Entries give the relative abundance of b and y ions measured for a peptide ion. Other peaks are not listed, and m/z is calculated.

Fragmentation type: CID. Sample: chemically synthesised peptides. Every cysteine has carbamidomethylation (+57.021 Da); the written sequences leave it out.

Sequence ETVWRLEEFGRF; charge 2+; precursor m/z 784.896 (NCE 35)
231.098 1 b2
322.187 1 y2
330.166 2 b3
379.209 19 y3
392.685 1 y6^2
393.219 1 b6^2
449.227 1 y7^2
516.245 2 b4
522.261 1 b8^2
526.277 75 y4
527.277 18 y8^2
595.796 2 b9^2
620.317 14 y9^2
624.306 3 b10^2
655.320 41 y5
669.851 6 y10^2
672.346 17 b5
702.357 70 b11^2
720.375 100 y11^2
784.362 1 y6
897.446 38 y7
914.473 45 b7
1043.516 80 b8
1053.548 1 y8
1190.584 12 b9
1239.627 1 y9
1247.605 8 b10

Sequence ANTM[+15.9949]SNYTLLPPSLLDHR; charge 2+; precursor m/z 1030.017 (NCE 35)
312.178 4 y2
427.205 1 y3
434.170 1 b4
521.202 1 b5
524.301 1 y9^2
540.289 1 y4
631.367 1 y11^2
635.245 1 b6
653.373 1 y5
740.405 2 y6
798.309 3 b7
813.436 1 y14^2
837.458 4 y7
886.954 1 y15^2
899.356 3 b8
934.510 100 y8
937.477 2 y16^2
994.499 4 y17^2
1012.440 15 b9
1047.595 9 y9
1125.525 10 b10
1160.679 4 y10
1222.577 1 b11
1261.726 4 y11
1319.630 1 b12
1406.662 1 b13
1424.790 1 y12
1519.746 1 b14
1538.833 1 y13
1625.865 1 y14
1632.830 1 b15
1747.857 1 b16
1772.900 1 y15
1884.916 1 b17

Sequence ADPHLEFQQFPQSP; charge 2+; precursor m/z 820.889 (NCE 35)
284.124 1 b3
331.161 1 y3
421.183 1 b4
428.214 25 y4
534.267 3 b5
575.282 14 y5
607.285 1 b10^2
663.310 8 b6
679.330 1 y11^2
703.341 4 y6
719.841 14 b12^2
727.857 19 y12^2
763.357 100 b13^2
785.370 4 y13^2
810.378 6 b7
831.400 2 y7
938.437 7 b8
978.468 6 y8
1066.495 19 b9
1107.510 2 y9
1213.564 65 b10
1220.595 1 y10
1310.616 2 b11
1357.654 1 y11
1438.675 5 b12
1454.706 1 y12
1525.707 1 b13

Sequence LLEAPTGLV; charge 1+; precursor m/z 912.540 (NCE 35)
288.192 1 y3
356.218 1 b3
389.239 1 y4
427.255 2 b4
486.292 73 y5
524.308 2 b5
557.329 25 y6
625.356 5 b6
682.377 16 b7
686.372 8 y7
795.461 100 b8
799.456 1 y8

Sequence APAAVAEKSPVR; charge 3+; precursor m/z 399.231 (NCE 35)
169.097 6 b2
175.119 1 y1
186.124 1 y3^2
229.640 2 y4^2
240.134 2 b3
274.187 1 y2
293.687 1 y5^2
311.171 1 b4
358.208 1 y6^2
369.711 7 b8^2
371.240 3 y3
393.727 1 y7^2
410.240 1 b5
413.227 1 b9^2
443.261 3 y8^2
458.272 5 y4
461.753 1 b10^2
478.780 6 y9^2
481.277 1 b6
511.287 1 b11^2
514.298 100 y10^2
562.825 15 y11^2
586.367 1 y5
610.320 1 b7
715.410 1 y6
738.414 1 b8
786.447 1 y7
825.446 1 b9
885.515 1 y8
956.552 1 y9

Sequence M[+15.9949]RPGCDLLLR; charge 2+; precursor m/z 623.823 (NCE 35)
175.119 2 y1
288.203 3 y2
304.144 8 b2
315.203 1 y5^2
367.141 1 b6^2
395.218 1 y6^2
401.197 3 b3
401.287 3 y3
423.683 2 b7^2
423.729 2 y7^2
458.218 1 b4
472.255 17 y8^2
480.225 4 b8^2
514.371 100 y4
536.768 5 b9^2
550.306 5 y9^2
618.249 1 b5
629.398 1 y5
733.276 67 b6
789.429 2 y6
846.360 6 b7
846.450 6 y7
943.503 65 y8
959.444 10 b8
1072.528 17 b9
1099.604 1 y9

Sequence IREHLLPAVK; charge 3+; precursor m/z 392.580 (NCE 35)
147.113 12 y1
159.113 1 y3^2
200.121 3 b3^2
207.639 14 y4^2
246.181 8 y2
264.181 4 y5^2
268.651 27 b4^2
270.192 3 b2
317.218 10 y3
320.723 5 y6^2
325.193 69 b5^2
381.735 91 b6^2
389.253 1 y7^2
399.235 2 b3
414.271 100 y4
430.261 12 b7^2
465.780 67 b8^2
515.314 37 b9^2
527.355 24 y5
536.294 48 b4
640.439 9 y6
649.378 24 b5
762.462 17 b6
777.498 1 y7
930.552 2 b8

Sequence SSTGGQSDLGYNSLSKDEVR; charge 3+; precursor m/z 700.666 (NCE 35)
274.187 6 y2
276.119 1 b3
323.680 1 y5^2
333.140 2 b4
367.196 2 y6^2
390.162 1 b5
403.230 2 y3
423.738 3 y7^2
467.254 2 y8^2
524.275 3 y9^2
605.807 6 y10^2
634.318 15 y11^2
646.352 2 y5
690.859 19 y12^2
720.279 1 b8
733.384 2 y6
748.373 8 y13^2
791.871 55 b16^2
791.889 55 y14^2
833.364 1 b9
849.384 1 b17^2
855.918 22 y15^2
884.429 36 y16^2
890.385 1 b10
912.940 100 y17^2
913.906 28 b18^2
933.500 2 y8
963.440 50 b19^2
963.464 50 y18^2
1006.980 1 y19^2
1053.448 1 b11
1254.523 1 b13
1380.712 1 y12
1495.739 1 y13

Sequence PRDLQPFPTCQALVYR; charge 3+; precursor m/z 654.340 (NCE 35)
219.129 1 y3^2
254.161 1 b2
305.669 3 b5^2
311.190 1 y5^2
338.182 13 y2
354.195 36 b6^2
369.188 3 b3
375.219 1 y6^2
427.730 56 b7^2
437.251 10 y3
455.234 3 y7^2
476.256 5 b8^2
482.272 5 b4
505.758 1 y8^2
526.780 4 b9^2
550.335 13 y4
554.284 100 y9^2
606.795 8 b10^2
610.331 86 b5
621.372 17 y5
627.819 4 y10^2
670.824 6 b11^2
676.345 39 y11^2
706.343 16 b12^2
707.383 1 b6
740.374 1 y12^2
749.430 12 y6
762.885 12 b13^2
796.916 1 y13^2
812.419 22 b14^2
854.430 64 y14^2
854.452 64 b7
893.951 7 b15^2
909.461 10 y7
951.505 1 b8
1010.509 8 y8
1052.552 1 b9
1107.562 91 y9
1212.583 1 b10
1254.630 2 y10
1340.642 1 b11
1351.683 1 y11

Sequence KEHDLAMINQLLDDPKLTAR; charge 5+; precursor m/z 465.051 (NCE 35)
129.576 1 b2^2
132.406 1 b3^3
174.106 1 y3^2
175.119 1 y1
198.106 1 b3^2
208.443 1 b5^3
229.150 1 y6^3
232.122 1 b6^3
246.156 1 y2
255.619 1 b4^2
258.145 1 b2
267.492 1 y7^3
275.802 1 b7^3
305.835 1 y8^3
312.161 1 b5^2
313.497 1 b8^3
343.529 100 y9^3
347.680 2 b6^2
351.511 7 b9^3
400.735 3 y7^2
413.200 9 b7^2
423.910 4 y11^3
458.248 2 y8^2
460.288 1 y4
469.587 10 b12^3
469.742 10 b8^2
499.619 1 y13^3
507.929 2 b13^3
510.231 1 b4
526.763 16 b9^2
543.299 1 y14^3
566.978 3 y15^3
571.332 30 y10^2
578.622 1 b15^3
588.383 1 y5
590.793 45 b10^2
621.321 1 b16^3
623.315 1 b5
635.362 5 y11^2
643.015 1 y17^3
647.335 20 b11^2
659.015 1 b17^3
685.436 1 y6
688.702 1 y18^3
692.383 1 y12^2
692.698 1 b18^3
694.352 1 b6
703.877 3 b12^2
716.377 1 b19^3
761.390 1 b13^2
800.462 1 y7
814.445 1 y14^2
825.392 1 b7
867.430 1 b15^2
906.506 1 y16^2
915.489 1 y8
938.476 1 b8
1028.573 1 y9
1032.549 1 y18^2
1038.543 1 b18^2
1052.519 1 b9
1180.578 1 b10
1406.746 1 b12

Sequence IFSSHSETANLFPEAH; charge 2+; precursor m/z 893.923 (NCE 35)
348.192 1 b3
356.156 2 y3
435.224 3 b4
445.206 2 b8^2
453.209 49 y4
500.248 1 y9^2
537.746 1 b10^2
572.283 6 b5
594.288 1 b11^2
600.278 27 y5
659.315 8 b6
667.822 4 b12^2
676.815 5 y12^2
713.362 10 y6
716.349 1 b13^2
720.331 4 y13^2
763.847 31 y14^2
788.357 13 b7
816.389 3 b15^2
827.405 17 y7
837.381 10 y15^2
898.442 1 y8
960.442 8 b9
999.489 10 y9
1074.485 10 b10
1128.532 8 y10
1187.569 39 b11
1215.564 17 y11
1334.638 100 b12
1352.623 2 y12
1431.690 3 b13
1439.655 1 y13
1526.687 3 y14
1560.733 8 b14
1631.770 16 b15

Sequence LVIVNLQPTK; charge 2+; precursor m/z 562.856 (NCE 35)
213.160 30 b2
248.160 1 y2
293.682 1 y5^2
326.244 18 b3
345.213 48 y3
400.237 1 y7^2
425.312 12 b4
456.779 49 y8^2
473.272 29 y4
506.314 2 y9^2
539.355 8 b5
586.356 11 y5
652.439 22 b6
700.399 55 y6
780.498 34 b7
799.467 52 y7
877.551 1 b8
912.551 100 y8
978.598 7 b9
1011.620 2 y9